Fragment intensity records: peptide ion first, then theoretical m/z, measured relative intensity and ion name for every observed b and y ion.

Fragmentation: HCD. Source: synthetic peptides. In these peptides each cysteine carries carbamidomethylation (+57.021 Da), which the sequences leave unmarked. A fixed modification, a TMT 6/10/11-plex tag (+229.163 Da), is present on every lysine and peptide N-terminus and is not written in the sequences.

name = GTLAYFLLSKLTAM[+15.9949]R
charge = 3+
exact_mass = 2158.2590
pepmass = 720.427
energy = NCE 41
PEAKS
175.119 | 60 (y1)
287.192 | 15 (b1)
388.239 | 35 (b2)
393.191 | 2 (y3)
494.239 | 2 (y4)
501.323 | 44 (b3)
526.310 | 2 (y7++)
572.361 | 100 (b4)
639.394 | 1 (y9++)
735.424 | 85 (b5)
776.979 | 20 (b10++)
833.521 | 12 (b11++)
882.492 | 47 (b6)
884.045 | 12 (b12++)
919.563 | 5 (b13++)
993.081 | 2 (b14++)
995.576 | 24 (b7)
1051.613 | 1 (y7)
1108.660 | 9 (b8)
1195.692 | 4 (b9)

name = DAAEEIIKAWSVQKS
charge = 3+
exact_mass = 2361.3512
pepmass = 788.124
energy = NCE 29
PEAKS
345.197 | 33 (b1)
416.234 | 20 (b2)
463.308 | 22 (y2)
487.271 | 14 (b3)
591.366 | 35 (y3)
616.314 | 20 (b4)
664.895 | 96 (b8++)
690.435 | 18 (y4)
696.424 | 35 (y8++)
700.414 | 100 (b9++)
745.357 | 27 (b5)
752.966 | 31 (y9++)
777.467 | 65 (y5)
793.453 | 65 (b10++)
809.508 | 27 (y10++)
836.969 | 51 (b11++)
858.441 | 22 (b6)
874.030 | 27 (y11++)
886.503 | 22 (b12++)
938.551 | 22 (y12++)
950.533 | 18 (b13++)
963.546 | 43 (y6)
971.525 | 16 (b7)
974.069 | 16 (y13++)
1009.588 | 33 (y14++)
1034.583 | 33 (y7)

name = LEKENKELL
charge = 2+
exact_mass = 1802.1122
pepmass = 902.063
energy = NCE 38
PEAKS
343.254 | 26 (b1)
472.297 | 26 (b2)
479.802 | 3 (b4++)
536.824 | 5 (b5++)
666.419 | 18 (y7++)
715.453 | 30 (b6++)
730.940 | 11 (y8++)
731.486 | 14 (y4)
779.974 | 100 (b7++)
829.555 | 16 (b3)
836.516 | 41 (b8++)
845.529 | 82 (y5)
958.597 | 21 (b4)
974.572 | 11 (y6)
1072.640 | 12 (b5)
1331.830 | 10 (y7)
1460.872 | 7 (y8)

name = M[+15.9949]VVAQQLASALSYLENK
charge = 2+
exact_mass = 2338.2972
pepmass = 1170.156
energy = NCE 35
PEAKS
376.276 | 59 (y1)
377.206 | 45 (b1)
476.274 | 46 (b2)
490.319 | 85 (y2)
575.342 | 48 (b3)
619.361 | 63 (y3)
646.380 | 33 (b4)
732.445 | 56 (y4)
774.438 | 25 (b5)
895.509 | 46 (y5)
902.497 | 32 (b6)
932.523 | 4 (y15++)
982.541 | 88 (y6)
1015.581 | 29 (b7)
1086.618 | 25 (b8)
1095.625 | 73 (y7)
1166.662 | 46 (y8)
1173.650 | 15 (b9)
1244.687 | 10 (b10)
1253.694 | 79 (y9)
1324.731 | 100 (y10)
1357.771 | 12 (b11)
1437.815 | 62 (y11)
1444.803 | 5 (b12)
1565.874 | 37 (y12)
1693.932 | 29 (y13)
1764.969 | 37 (y14)
1864.038 | 14 (y15)
1963.106 | 6 (y16)
1964.036 | 8 (b16)

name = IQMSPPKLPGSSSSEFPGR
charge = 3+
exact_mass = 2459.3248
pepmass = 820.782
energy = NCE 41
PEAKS
165.100 | 2 (y3++)
175.119 | 54 (y1)
232.140 | 5 (y2)
329.193 | 36 (y3)
343.254 | 89 (b1)
471.313 | 100 (b2)
476.262 | 36 (y4)
602.353 | 39 (b3)
605.304 | 4 (y5)
620.878 | 14 (b7++)
677.420 | 5 (b8++)
689.385 | 38 (b4)
692.336 | 6 (y6)
786.438 | 3 (b5)
837.954 | 4 (y14++)
866.400 | 3 (y8)
886.481 | 5 (y15++)
928.521 | 2 (b14++)
953.432 | 4 (y9)
1010.454 | 8 (y10)
1107.506 | 36 (y11)
1220.591 | 9 (y12)
1674.901 | 2 (y14)

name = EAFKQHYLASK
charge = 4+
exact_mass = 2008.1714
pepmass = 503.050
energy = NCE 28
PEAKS
376.276 | 14 (y1)
400.569 | 86 (b6+++)
405.750 | 3 (y5++)
454.924 | 100 (b7+++)
463.308 | 42 (y2)
467.792 | 11 (b4++)
474.279 | 5 (y6++)
492.619 | 73 (b8+++)
516.298 | 34 (b9+++)
531.821 | 75 (b5++)
534.345 | 88 (y3)
545.308 | 4 (b10+++)
600.351 | 82 (b6++)
647.429 | 53 (y4)
681.882 | 10 (b7++)
810.492 | 8 (y5)

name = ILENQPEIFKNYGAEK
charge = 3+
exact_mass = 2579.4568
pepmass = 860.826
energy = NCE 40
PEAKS
343.254 | 100 (b1)
376.276 | 92 (y1)
456.338 | 54 (b2)
505.318 | 21 (y2)
576.355 | 14 (y3)
585.381 | 56 (b3)
633.377 | 45 (y4)
634.374 | 17 (y7++)
699.424 | 45 (b4)
707.908 | 14 (y8++)
764.450 | 14 (y9++)
796.440 | 33 (y5)
827.482 | 62 (b5)
828.972 | 12 (y10++)
835.998 | 8 (b10++)
877.498 | 34 (y11++)
893.019 | 11 (b11++)
910.483 | 43 (y6)
974.551 | 4 (b12++)
998.549 | 5 (y13++)
1038.580 | 4 (b14++)
1053.578 | 23 (b7)
1119.612 | 7 (y15++)
1166.662 | 15 (b8)
1267.741 | 12 (y7)
1313.730 | 9 (b9)
1414.809 | 10 (y8)
1753.989 | 8 (y11)

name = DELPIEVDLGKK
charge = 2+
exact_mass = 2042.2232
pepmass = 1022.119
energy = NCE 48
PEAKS
345.197 | 92 (b1)
376.276 | 15 (y1)
474.240 | 100 (b2)
587.324 | 21 (b3)
684.377 | 6 (b4)
733.534 | 3 (y2)
790.555 | 6 (y3)
797.461 | 3 (b5)
903.639 | 6 (y4)
926.503 | 3 (b6)
1018.666 | 2 (y5)
1117.734 | 1 (y6)
1140.599 | 2 (b8)

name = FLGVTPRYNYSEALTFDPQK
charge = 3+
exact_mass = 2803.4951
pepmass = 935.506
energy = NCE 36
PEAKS
301.197 | 4 (y3++)
376.276 | 21 (y1)
377.239 | 13 (b1)
490.323 | 7 (b2)
500.811 | 2 (b7++)
504.334 | 4 (y2)
547.344 | 5 (b3)
601.387 | 100 (y3)
639.364 | 2 (b9++)
646.413 | 7 (b4)
716.414 | 7 (y4)
747.460 | 11 (b5)
764.411 | 1 (b11++)
828.933 | 13 (b12++)
863.482 | 5 (y5)
864.451 | 12 (b13++)
920.993 | 9 (b14++)
964.530 | 7 (y6)
971.517 | 8 (b15++)
1029.528 | 2 (y15++)
1045.051 | 2 (b16++)
1077.614 | 3 (y7)
1080.052 | 1 (y16++)
1102.565 | 41 (b17++)
1148.651 | 2 (y8)
1158.097 | 4 (y18++)
1214.639 | 4 (y19++)
1215.121 | 5 (b19++)
1277.694 | 2 (y9)
1364.726 | 1 (y10)
1656.858 | 2 (b12)